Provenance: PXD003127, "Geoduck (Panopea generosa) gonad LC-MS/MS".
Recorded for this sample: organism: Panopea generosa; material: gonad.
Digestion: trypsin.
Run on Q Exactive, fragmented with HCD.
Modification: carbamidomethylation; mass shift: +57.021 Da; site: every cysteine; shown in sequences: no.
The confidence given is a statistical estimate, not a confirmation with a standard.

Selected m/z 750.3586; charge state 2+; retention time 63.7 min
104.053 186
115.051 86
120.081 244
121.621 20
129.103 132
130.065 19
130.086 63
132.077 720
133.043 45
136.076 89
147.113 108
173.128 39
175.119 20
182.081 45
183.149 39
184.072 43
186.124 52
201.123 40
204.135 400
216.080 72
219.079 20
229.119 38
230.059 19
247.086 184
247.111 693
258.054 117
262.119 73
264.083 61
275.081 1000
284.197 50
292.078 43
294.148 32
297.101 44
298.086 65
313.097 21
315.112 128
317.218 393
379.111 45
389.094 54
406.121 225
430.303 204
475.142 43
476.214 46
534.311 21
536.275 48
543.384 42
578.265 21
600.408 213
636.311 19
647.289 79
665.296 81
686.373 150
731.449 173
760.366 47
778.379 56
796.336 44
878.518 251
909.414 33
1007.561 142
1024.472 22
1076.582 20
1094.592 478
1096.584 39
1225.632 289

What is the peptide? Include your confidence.
NCMSEFMGLILGK - 0.99

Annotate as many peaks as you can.
b(2): 275.08
y(10): 1094.59
y(2): 204.14
y(3): 317.22
y(11): 1225.63
y(8): 878.52
immonium F: 120.08
b(3): 406.12
y(6): 600.41
y(4): 430.30
immonium M: 104.05
a(2): 247.09
y(7): 731.45
y(9): 1007.56
y(1)-18: 129.10
b(2)-17: 258.05
y(1): 147.11
y(1)-17: 130.09
int(CM-28): 264.08
b(3)-17: 389.09
y(2)-18: 186.12
int(GLI): 284.20
immonium C(cam): 133.04
int(CMS): 379.11
b(4)-18: 475.14
int(CM): 292.08
y(5): 543.38
y(10)-18: 1076.58
int(MS): 219.08

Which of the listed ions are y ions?
y1, y2, y3, y4, y5, y6, y7, y8, y9, y10 and y11.